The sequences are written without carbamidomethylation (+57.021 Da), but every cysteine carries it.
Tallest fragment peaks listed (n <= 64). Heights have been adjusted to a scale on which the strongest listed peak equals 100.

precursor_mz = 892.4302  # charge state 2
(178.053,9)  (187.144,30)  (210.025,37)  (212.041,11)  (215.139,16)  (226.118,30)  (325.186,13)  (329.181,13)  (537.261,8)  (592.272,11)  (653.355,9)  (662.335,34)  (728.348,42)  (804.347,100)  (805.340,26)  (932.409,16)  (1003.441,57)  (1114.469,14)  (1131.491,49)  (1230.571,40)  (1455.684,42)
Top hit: TLNPQVQAQPDSNESR (0.99)
PTMs: none; Formula: C72H118N24O29; Calculated mass: 1782.8497 Da; Intensity explained: 81%; Cleavages seen: 8 of 15; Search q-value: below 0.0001; Source protein: Chemotaxis protein MotB (motB, Q9HUL2); Organism: Pseudomonas aeruginosa; Observed mass: 1782.846 Da
Fragment annotation:
(178.053,9)(n/a)  (187.144,30)(a2)  (210.025,37)(n/a)  (212.041,11)(n/a)  (215.139,16)(b2)  (226.118,30)(internal PQ)  (325.186,13)(internal LNP)  (329.181,13)(b3)  (537.261,8)(b5-NH3)  (592.272,11)(y5)  (653.355,9)(b6)  (662.335,34)(n/a)  (728.348,42)(y13++)  (804.347,100)(y7)  (805.340,26)(n/a)  (932.409,16)(y8)  (1003.441,57)(y9)  (1114.469,14)(y10-NH3)  (1131.491,49)(y10)  (1230.571,40)(y11)  (1455.684,42)(y13)

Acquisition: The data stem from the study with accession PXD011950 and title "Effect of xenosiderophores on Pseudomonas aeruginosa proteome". The origin of the sample is Pseudomonas aeruginosa PAO1. Sample details: strain: PAO1; material: cell lysate; medium: iron-starvation medium. Enzyme used for proteolysis: trypsin. Instrument = Q Exactive.